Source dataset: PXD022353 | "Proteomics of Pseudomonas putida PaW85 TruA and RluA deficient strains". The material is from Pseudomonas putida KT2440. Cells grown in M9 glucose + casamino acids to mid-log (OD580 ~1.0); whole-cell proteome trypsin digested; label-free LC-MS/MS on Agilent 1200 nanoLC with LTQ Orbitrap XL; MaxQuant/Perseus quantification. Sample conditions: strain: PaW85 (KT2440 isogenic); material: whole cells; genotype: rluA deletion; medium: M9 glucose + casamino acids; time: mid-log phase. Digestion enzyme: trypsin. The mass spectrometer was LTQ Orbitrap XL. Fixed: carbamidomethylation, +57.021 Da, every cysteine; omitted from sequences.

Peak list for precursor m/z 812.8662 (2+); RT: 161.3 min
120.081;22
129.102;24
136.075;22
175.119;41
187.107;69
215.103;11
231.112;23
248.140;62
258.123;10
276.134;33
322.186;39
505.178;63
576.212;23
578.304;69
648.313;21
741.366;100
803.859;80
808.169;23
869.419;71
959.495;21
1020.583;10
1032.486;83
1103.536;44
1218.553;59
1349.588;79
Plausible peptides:
* QFMDAYQYGAGFAR (0.99)
Calculated mass: 1623.7140 Da; Precursor error: +2.4 ppm; Share of listed intensity explained: 78%; Bond coverage: 8 of 13; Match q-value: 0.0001; From protein: Methyl-accepting chemotaxis transducer (PP_3557, Q88H08); Position in protein: 72-85; Protein's organism: Pseudomonas putida
Annotated peaks: {"175.119": "y1", "578.304": "y6", "741.366": "y7", "869.419": "y8", "1032.486": "y9", "1103.536": "y10", "1218.553": "y11", "1349.588": "y12", "276.134": "b2", "258.123": "b2-H2O", "505.178": "b4-NH3", "576.212": "b5-NH3", "248.140": "a2", "803.859": "precursor-H2O^2+", "120.081": "immonium F", "136.075": "immonium Y"}